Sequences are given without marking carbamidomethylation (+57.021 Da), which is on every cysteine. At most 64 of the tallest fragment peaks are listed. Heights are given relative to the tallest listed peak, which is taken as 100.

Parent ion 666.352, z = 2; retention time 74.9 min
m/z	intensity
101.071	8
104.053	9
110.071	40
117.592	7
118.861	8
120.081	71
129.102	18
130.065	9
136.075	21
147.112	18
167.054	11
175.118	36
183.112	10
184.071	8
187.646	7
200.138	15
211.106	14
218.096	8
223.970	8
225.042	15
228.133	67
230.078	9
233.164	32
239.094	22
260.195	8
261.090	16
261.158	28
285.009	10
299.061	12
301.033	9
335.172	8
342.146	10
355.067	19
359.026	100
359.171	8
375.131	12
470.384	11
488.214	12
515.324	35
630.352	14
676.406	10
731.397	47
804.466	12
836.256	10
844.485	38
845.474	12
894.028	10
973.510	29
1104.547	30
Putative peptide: INMEITDLINR (prob. 0.99)
Modifications: none
Formula: C56H98N16O19S
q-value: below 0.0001
Protein match: Acetylglutamate kinase (argB, A0A0K2G6U8)
Taxon: Nitrospira moscoviensis
Neutral mass: 1330.689 Da
Order not shown by the fragments: I1-N2, L8-N10
Fragment ions:
101.071	8	?
104.053	9	M immonium
110.071	40	?
117.592	7	?
118.861	8	?
120.081	71	?
129.102	18	?
130.065	9	?
136.075	21	?
147.112	18	?
167.054	11	?
175.118	36	y1
183.112	10	?
184.071	8	?
187.646	7	?
200.138	15	a2
211.106	14	b2-NH3
218.096	8	?
223.970	8	?
225.042	15	?
228.133	67	b2
230.078	9	?
233.164	32	?
239.094	22	?
260.195	8	?
261.090	16	?
261.158	28	?
285.009	10	?
299.061	12	?
301.033	9	?
335.172	8	?
342.146	10	b3-NH3
355.067	19	?
359.026	100	?
359.171	8	b3
375.131	12	NME internal
470.384	11	?
488.214	12	b4
515.324	35	y4
630.352	14	y5
676.406	10	?
731.397	47	y6
804.466	12	?
836.256	10	?
844.485	38	y7
845.474	12	?
894.028	10	?
973.510	29	y8
1104.547	30	y9

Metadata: Sample organism: Nitrospira moscoviensis. Experimental condition: run type: fraction series; strain: M-1; genome: NZ_CP011801.1; material: cells; medium: NOB mineral salts medium with nitrite; setting: membrane bioreactor, steady state; extract: soluble protein fraction, high pH reversed-phase fractionated; fraction: high pH fraction 8. The sample was digested using trypsin. Instrument of acquisition: Q Exactive.